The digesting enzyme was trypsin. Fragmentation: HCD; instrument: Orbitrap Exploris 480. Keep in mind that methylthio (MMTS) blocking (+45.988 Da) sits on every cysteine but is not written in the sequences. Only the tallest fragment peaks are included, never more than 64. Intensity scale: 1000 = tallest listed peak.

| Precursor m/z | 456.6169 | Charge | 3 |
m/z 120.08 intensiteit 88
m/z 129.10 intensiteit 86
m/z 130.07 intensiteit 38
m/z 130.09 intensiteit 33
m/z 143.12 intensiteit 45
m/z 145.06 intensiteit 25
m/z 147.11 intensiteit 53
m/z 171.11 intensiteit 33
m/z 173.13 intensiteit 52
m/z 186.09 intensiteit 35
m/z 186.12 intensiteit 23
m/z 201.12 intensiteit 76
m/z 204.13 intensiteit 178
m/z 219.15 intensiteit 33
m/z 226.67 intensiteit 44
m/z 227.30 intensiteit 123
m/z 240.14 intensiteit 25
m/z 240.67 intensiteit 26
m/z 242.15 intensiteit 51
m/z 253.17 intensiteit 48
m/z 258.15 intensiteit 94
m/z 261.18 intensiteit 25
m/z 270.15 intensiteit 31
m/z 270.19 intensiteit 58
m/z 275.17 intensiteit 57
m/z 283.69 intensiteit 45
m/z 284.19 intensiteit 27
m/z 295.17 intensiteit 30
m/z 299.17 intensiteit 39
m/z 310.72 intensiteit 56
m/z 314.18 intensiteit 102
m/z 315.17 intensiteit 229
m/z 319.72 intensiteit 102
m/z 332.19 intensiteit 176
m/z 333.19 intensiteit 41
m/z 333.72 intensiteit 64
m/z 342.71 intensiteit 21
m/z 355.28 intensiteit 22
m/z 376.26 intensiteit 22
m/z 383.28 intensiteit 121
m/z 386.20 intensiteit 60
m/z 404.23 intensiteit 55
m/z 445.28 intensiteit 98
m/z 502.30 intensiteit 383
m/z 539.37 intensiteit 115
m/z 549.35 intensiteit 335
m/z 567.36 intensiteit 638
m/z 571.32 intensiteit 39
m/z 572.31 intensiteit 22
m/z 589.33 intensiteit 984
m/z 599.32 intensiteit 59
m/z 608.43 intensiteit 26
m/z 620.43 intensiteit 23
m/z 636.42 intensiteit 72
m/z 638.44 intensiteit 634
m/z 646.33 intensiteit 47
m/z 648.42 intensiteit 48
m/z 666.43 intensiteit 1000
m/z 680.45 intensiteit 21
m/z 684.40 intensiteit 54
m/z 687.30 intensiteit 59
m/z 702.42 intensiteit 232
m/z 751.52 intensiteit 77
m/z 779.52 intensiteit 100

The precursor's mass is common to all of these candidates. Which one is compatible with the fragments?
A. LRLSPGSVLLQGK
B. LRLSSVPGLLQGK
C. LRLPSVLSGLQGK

LRLPSVLSGLQGK, labeled C.

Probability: 99%
Ions assigned: 129.10 is y1-H2O, 130.09 is y1-NH3, 143.12 is internal GL-CO, 145.06 is internal SG, 147.11 is y1, 171.11 is internal GL, 173.13 is internal LS-CO, 186.09 is internal QG, 186.12 is y2-H2O, 201.12 is internal LS, 204.13 is y2, 240.14 is internal LSG-H2O, 240.67 is b4²⁺, 242.15 is internal LQ, 253.17 is b2-NH3, 258.15 is internal LSG, 270.19 is b2, 284.19 is b5²⁺, 295.17 is y6²⁺, 299.17 is internal GLQ, 314.18 is y3-H2O, 315.17 is y3-NH3, 332.19 is y3, 333.72 is b6²⁺, 342.71 is y7-H2O²⁺, 355.28 is a3, 383.28 is b3, 386.20 is internal SGLQ, 445.28 is y4, 502.30 is y5, 539.37 is a5, 549.35 is b5-H2O, 567.36 is b5, 571.32 is y6-H2O, 589.33 is y6, 638.44 is a6, 648.42 is b6-H2O, 666.43 is b6, 684.40 is y7-H2O, 702.42 is y7, 751.52 is a7, 779.52 is b7